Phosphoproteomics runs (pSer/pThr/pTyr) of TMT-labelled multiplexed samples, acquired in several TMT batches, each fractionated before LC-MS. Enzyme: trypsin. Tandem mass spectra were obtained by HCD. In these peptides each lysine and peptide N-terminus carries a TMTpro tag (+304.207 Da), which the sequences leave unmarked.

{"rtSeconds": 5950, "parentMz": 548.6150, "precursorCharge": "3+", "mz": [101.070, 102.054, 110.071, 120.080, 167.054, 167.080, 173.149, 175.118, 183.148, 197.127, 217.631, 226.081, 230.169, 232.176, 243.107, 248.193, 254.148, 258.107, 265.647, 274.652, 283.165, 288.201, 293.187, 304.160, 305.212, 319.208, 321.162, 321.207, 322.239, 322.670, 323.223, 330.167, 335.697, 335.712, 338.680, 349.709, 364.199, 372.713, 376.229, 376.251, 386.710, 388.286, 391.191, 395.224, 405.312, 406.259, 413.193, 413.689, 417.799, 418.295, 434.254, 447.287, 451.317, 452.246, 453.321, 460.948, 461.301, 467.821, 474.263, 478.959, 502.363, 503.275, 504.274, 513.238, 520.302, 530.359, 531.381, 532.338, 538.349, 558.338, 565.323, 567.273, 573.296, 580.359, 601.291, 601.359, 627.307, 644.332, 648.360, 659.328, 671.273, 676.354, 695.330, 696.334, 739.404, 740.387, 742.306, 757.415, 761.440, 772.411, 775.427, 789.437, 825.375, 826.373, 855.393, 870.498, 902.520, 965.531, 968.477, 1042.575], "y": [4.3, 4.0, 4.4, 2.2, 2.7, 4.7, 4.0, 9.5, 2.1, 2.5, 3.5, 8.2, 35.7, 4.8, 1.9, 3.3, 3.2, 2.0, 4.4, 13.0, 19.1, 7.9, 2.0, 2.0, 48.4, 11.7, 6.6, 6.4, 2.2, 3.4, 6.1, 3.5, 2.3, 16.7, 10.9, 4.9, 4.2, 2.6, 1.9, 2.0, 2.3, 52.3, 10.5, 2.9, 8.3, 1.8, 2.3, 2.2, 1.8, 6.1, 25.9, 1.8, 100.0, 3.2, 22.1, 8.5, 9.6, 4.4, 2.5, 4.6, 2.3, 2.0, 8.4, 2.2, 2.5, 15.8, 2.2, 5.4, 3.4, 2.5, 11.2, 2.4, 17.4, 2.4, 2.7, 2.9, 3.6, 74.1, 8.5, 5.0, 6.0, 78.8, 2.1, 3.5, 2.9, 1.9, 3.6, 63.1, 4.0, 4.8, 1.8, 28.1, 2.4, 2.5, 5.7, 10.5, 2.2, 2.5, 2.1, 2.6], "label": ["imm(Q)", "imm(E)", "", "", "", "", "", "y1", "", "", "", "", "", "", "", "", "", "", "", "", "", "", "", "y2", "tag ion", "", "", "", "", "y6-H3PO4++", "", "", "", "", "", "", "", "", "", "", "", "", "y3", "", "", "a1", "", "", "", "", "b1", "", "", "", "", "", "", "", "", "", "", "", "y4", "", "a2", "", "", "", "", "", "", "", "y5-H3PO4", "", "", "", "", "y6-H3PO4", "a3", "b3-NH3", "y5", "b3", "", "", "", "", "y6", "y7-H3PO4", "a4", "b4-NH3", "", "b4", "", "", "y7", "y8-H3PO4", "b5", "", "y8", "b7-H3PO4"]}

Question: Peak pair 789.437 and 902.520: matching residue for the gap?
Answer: Spacing 113.083 -> leucine or isoleucine (L/I), residue mass 113.084.

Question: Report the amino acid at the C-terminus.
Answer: R, arginine.

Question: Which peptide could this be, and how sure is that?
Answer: ENQLLAS(+79.97)LSER (confident, 99%)

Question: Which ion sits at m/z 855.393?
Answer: The ion observed at m/z 855.393 is y7. It represents the last 7 residues (LASLSER), charge 1+.

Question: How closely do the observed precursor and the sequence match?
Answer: The error is -1.2 ppm relative to the theoretical m/z of 548.6157.